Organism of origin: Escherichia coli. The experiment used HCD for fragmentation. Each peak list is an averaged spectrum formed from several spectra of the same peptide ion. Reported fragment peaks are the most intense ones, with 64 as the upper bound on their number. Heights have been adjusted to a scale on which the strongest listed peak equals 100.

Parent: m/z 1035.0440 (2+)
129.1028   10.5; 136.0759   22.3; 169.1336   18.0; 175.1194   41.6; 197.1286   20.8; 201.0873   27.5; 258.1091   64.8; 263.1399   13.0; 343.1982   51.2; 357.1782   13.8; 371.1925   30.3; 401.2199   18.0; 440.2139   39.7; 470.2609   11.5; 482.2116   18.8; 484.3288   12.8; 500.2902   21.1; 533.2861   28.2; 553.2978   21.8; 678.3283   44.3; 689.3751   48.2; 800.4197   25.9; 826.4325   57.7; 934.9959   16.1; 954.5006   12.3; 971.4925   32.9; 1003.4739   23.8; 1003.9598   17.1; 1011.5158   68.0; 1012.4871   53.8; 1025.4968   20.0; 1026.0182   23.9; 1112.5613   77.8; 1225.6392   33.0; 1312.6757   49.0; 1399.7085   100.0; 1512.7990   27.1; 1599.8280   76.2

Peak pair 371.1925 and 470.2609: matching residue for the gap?
The peaks are 99.0684 apart, matching valine (V) with residue mass 99.0684.

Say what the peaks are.
y1 175.1194; y4 533.2861; y6 689.3751; y7 826.4325; y8 954.5006; y9 1011.5158; y10 1112.5613; y11 1225.6392; y12 1312.6757; y13 1399.7085; y14 1512.7990; y15 1599.8280; y15(2+) 800.4197; y18(2+) 934.9959; b2 201.0873; b3 258.1091; b4 371.1925; b5 470.2609; a4 343.1982

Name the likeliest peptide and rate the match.
AEGLVSLSSLTGQHGVMQVR
Reliability: 0.99

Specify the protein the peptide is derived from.
Intermembrane phospholipid transporter YhdP (yhdP, P46474), residues 181 to 200.

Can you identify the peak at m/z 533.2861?
The peak at m/z 533.2861 comes from y4, that is, the last 4 residues (MQVR), charge 1+.

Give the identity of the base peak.
For m/z 1399.7085, the assignment is y13: the last 13 residues (SSLTGQHGVMQVR), charge 1+.

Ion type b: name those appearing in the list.
b2, b3, b4 and b5.